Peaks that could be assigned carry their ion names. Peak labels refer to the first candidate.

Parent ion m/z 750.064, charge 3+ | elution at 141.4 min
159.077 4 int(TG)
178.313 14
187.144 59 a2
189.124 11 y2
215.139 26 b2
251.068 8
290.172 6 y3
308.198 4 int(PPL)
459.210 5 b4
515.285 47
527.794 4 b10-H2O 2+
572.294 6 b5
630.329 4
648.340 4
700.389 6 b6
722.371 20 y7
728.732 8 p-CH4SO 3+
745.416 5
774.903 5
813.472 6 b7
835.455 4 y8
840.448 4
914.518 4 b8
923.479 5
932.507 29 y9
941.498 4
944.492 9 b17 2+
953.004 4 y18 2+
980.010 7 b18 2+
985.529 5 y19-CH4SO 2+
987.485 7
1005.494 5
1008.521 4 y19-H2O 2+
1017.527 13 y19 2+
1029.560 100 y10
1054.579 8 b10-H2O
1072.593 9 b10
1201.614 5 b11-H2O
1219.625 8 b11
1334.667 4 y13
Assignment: TLEDLKITGTM(ox)PPLPLEATGL and a sodium ion in place of a proton (+21.982 Da), position not fixed by the fragments
ID confidence: fairly confident, 90%
Source protein: Monocyte differentiation antigen CD14 (CD14, P08571); Residues: 122-142; Measured neutral mass: 2247.170 Da

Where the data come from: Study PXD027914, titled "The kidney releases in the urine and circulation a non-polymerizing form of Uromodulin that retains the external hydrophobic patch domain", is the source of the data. organism=Homo sapiens. Immunoprecipitation with anti-THP+EHP antibody; urea denaturation, TCEP reduction, chloroacetamide alkylation, PNGase F deglycosylation, trypsin/LysC or chymotrypsin digestion, C18 cleanup; Orbitrap Fusion Lumos (CID or EThcD) or Exploris 480 with FAIMS. Sample conditions: method: Orbitrap Fusion Lumos, chymotrypsin digest, EThcD. Proteolysis: chymotrypsin. The technique used to fragment the peptides was HCD.